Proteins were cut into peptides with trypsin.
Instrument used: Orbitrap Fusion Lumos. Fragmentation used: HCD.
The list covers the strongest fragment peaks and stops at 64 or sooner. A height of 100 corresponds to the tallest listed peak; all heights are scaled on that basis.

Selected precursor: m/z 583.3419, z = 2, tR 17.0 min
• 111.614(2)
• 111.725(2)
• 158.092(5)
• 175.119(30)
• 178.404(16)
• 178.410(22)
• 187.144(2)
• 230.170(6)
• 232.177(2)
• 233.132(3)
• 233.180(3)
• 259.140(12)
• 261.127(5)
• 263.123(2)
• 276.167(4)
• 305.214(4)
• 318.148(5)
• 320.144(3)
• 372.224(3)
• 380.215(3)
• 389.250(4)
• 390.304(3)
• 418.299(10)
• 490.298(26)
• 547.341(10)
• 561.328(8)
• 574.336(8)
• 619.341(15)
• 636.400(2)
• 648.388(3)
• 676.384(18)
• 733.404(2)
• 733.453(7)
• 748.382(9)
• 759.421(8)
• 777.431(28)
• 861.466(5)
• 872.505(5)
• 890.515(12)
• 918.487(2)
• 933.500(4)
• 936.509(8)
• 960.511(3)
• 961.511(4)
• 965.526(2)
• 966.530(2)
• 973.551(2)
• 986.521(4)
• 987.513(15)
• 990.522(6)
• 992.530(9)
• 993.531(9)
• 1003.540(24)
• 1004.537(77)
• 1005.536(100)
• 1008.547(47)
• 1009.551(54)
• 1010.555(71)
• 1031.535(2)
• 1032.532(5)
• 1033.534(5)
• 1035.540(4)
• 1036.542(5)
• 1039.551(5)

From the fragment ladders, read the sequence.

For the precursor at m/z 583.3419 in charge state 2+, the neutral mass is 1164.669 Da.

y series | from C-terminus | start H2O + H+ (19.018):
y1 175.119: +156.101 = R
y2 276.167: +101.048 = T
y3 389.250: +113.083 = L/I
y4 490.298: +101.048 = T
y5 619.341: +129.043 = E
y6 748.382: +129.041 = E
The gap from the last y ion to the whole peptide (MH+) is 417.29, which corresponds to L/I with the terminal +304.21

b ions read from the N-terminal end; the starting point is a proton (1.007):
b1 418.299: +417.292 = L/I with the terminal +304.21
b2 547.341: +129.042 = E
b3 676.384: +129.043 = E
b4 777.431: +101.047 = T
b5 890.515: +113.084 = L/I
The gap from the last b ion to the whole peptide (MH+, less water) is 257.15, which corresponds to a gap (could be R + T, in either order)

The assignment is [+304.2071]-LEETLTR, and calculation gives its mass as 1164.667 Da. The mass differences alone cannot distinguish L from I.

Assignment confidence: 99%
Peaks accounted for: 158.09 [y1-NH3], 175.12 [y1], 259.14 [y2-NH3], 276.17 [y2], 305.21 [whole tag], 372.22 [y3-NH3], 389.25 [y3], 390.30 [a1], 418.30 [b1], 490.30 [y4], 547.34 [b2], 574.34 [parent-H2O²⁺], 619.34 [y5], 648.39 [a3], 676.38 [b3], 748.38 [y6], 759.42 [b4-H2O], 777.43 [b4], 872.51 [b5-H2O], 890.52 [b5], 973.55 [b6-H2O]